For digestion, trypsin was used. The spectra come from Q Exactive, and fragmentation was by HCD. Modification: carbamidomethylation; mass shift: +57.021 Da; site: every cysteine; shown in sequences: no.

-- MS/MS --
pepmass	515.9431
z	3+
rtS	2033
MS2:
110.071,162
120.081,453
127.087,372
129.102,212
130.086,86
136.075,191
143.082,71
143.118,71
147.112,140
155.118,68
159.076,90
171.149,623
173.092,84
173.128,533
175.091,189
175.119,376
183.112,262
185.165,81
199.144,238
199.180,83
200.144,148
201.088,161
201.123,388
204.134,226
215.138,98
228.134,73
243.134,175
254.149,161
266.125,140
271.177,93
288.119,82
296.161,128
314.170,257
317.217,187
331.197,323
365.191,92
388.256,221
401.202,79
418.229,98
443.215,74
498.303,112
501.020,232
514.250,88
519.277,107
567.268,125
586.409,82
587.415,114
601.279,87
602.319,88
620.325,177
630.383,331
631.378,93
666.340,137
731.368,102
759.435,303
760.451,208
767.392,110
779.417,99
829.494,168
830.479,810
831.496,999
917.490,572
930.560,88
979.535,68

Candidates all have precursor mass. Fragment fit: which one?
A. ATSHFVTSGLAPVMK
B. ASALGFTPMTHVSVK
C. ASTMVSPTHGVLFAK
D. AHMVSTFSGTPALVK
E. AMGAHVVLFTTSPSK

(E)
Tally of matched b and y ions: 2 for A, 3 for B, 3 for C, 1 for D and 10 for E.

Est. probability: 0.99
Assigned peaks: 110.07 immonium H | 120.08 immonium F | 129.10 y1-H2O | 130.09 y1-NH3 | 147.11 y1 | 175.09 a2 | 266.13 GAH internal | 314.17 y3-NH3 | 331.20 y3 | 365.19 GAHV internal | 401.20 y4-NH3 | 418.23 y4 | 519.28 y5 | 567.27 b6 | 602.32 y6-H2O | 620.33 y6 | 666.34 b7 | 767.39 y7 | 779.42 b8 | 979.54 y9